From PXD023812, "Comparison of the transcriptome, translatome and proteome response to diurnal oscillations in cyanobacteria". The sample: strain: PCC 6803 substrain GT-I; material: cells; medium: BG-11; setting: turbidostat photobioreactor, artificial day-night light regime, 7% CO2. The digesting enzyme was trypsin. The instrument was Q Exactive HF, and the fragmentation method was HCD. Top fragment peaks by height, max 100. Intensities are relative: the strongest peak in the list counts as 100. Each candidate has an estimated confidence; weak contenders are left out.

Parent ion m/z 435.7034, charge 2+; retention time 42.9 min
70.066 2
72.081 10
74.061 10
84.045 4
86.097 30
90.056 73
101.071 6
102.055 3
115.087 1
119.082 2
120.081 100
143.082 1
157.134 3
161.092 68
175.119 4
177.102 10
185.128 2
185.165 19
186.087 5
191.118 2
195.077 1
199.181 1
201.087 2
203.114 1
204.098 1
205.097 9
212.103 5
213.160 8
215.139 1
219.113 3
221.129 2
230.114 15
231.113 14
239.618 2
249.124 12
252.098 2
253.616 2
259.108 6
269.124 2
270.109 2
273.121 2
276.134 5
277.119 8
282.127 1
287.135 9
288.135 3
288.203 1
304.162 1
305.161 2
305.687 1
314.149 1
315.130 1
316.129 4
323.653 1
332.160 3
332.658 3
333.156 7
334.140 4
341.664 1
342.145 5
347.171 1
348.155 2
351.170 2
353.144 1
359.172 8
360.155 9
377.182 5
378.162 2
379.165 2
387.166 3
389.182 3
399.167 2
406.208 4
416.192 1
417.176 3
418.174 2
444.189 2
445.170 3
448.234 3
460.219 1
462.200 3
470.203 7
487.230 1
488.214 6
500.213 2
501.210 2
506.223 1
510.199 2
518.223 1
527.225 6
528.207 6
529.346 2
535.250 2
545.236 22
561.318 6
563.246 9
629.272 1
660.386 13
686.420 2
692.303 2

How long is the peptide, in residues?
Length: 8 residues.

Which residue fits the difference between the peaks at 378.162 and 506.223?
Subtraction gives 128.061, which matches the residue mass of glutamine (Q) (128.059).

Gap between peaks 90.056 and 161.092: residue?
Gap 71.036: alanine (A), residue mass 71.037.

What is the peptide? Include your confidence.
EFTQGFAA
Est. probability: 99%

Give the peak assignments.
| m/z | ion |
|---|---|
| 90.056 | y1 |
| 161.092 | y2 |
| 277.119 | b2 |
| 378.162 | b3 |
| 506.223 | b4 |
| 563.246 | b5 |
| 143.082 | y2-H2O |
| 347.171 | y4-H2O |
| 259.108 | b2-H2O |
| 360.155 | b3-H2O |
| 488.214 | b4-H2O |
| 545.236 | b5-H2O |
| 692.303 | b6-H2O |
| 102.055 | a1 |
| 249.124 | a2 |
| 535.250 | a5 |
| 177.102 | internal GF-CO |
| 186.087 | internal QG |
| 191.118 | internal FA-CO |
| 205.097 | internal GF |
| 212.103 | internal TQ-H2O |
| 219.113 | internal FA |
| 230.114 | internal TQ |
| 269.124 | internal TQG-H2O |
| 276.134 | internal GFA |
| 287.135 | internal TQG |
| 333.156 | internal QGF |
| 359.172 | internal FTQ-H2O |
| 377.182 | internal FTQ |
| 74.061 | imm T |
| 84.045 | imm E-H2O |
| 101.071 | imm Q |
| 120.081 | imm F |